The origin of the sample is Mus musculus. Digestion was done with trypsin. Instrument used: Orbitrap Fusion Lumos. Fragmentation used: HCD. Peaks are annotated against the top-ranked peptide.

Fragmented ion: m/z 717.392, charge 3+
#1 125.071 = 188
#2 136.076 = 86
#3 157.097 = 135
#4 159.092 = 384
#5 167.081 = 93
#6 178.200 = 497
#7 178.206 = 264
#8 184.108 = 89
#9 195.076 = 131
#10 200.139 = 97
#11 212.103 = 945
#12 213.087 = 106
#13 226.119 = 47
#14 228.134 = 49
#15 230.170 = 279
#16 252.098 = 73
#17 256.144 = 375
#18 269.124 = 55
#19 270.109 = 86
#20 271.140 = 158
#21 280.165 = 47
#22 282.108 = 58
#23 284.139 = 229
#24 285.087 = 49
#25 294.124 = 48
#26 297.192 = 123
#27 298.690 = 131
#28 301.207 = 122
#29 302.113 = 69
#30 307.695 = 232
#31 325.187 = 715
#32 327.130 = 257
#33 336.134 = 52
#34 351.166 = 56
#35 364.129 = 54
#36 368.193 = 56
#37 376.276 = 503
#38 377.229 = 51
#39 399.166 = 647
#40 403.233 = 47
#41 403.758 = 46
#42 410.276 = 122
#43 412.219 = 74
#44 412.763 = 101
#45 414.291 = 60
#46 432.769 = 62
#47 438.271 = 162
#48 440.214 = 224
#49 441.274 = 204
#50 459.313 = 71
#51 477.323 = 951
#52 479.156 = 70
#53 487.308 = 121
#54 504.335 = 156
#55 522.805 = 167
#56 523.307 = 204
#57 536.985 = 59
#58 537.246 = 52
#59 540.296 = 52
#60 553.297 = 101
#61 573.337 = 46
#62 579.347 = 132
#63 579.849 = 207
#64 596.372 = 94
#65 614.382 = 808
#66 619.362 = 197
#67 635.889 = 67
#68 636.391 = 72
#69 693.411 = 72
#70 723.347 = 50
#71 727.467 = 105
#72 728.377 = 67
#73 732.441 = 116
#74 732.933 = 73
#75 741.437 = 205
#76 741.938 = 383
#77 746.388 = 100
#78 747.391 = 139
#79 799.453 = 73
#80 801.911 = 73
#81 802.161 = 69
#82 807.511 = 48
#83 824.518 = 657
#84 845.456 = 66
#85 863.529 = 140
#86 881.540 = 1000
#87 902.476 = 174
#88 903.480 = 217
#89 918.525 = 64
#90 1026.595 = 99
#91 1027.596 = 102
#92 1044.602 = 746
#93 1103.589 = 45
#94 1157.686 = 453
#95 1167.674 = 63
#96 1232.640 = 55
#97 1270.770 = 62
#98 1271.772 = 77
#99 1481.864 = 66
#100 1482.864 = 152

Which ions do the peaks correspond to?
- y(1) +K[+229.1629], 376.276
- y(2) +T, 477.323
- y(3) +H, 614.382
- y(3)²⁺, 307.695
- y(4) +L, 727.467
- y(5) +P, 824.518
- y(5)²⁺, 412.763
- y(6) +G, 881.540
- y(6)²⁺, 441.274
- y(7) +Y, 1044.602
- y(7)²⁺, 522.805
- y(8) +L, 1157.686
- y(8)²⁺, 579.347
- y(9) +I, 1270.770
- y(9)²⁺, 635.889
- y(11) +PN, 1481.864
- y(11)²⁺, 741.437
- b(2) +VG, 157.097
- b(3) +N, 271.140
- b(4) +P, 368.193
- y(2)-H2O, 459.313
- y(3)-H2O, 596.372
- y(3)-H2O²⁺, 298.690
- y(5)-H2O²⁺, 403.758
- y(6)-H2O, 863.529
- y(7)-H2O, 1026.595
- b(4)-NH3, 351.166
- b(5)-NH3, 537.246
- int(NP-CO), 184.108
- int(NI-CO), 200.139
- int(NP), 212.103
- int(DP), 213.087
- int(NI), 228.134
- int(PW-CO), 256.144
- int(GNP), 269.124
- int(PW), 284.139
- int(WD), 302.113
- int(PNI), 325.187
- int(DPN), 327.130
- int(PWD), 399.166
- int(PNIL), 438.271
- int(DPNI), 440.214
- int(PWDPNI), 723.347
- imm. Y, 136.076
- imm. W, 159.092
- cleaved tag, 230.170
- y(7)²⁺+i, 523.307
- y(9)²⁺+i, 636.391
- y(7)-H2O+i, 1027.596
- y(9)+i, 1271.772

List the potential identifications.
VGNPWDPNILYGPLHTK[+229.1629] (confidence 99%)

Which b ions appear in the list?
b2, b3 and b4.